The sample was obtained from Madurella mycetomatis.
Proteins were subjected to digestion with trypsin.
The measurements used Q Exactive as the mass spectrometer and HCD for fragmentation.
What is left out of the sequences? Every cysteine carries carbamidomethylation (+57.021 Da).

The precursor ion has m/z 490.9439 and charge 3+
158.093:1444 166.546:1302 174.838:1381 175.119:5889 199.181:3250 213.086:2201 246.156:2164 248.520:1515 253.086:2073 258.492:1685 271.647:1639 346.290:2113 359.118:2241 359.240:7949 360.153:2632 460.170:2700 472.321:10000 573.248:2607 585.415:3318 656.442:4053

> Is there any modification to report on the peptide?
No, none to report.

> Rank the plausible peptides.
TDQDLLEAIIIAR (confidence 0.99)

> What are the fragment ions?
mz,ion
472.32,y(4)
359.24,y(3)
175.12,y(1)
656.44,y(6)
585.42,y(5)
460.17,b(4)
573.25,b(5)
359.12,int(DQD)
246.16,y(2)
158.09,y(1)-17

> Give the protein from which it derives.
Meiotically up-regulated gene 70 protein (MMYC01_205395, A0A175W073), residues 537 to 549.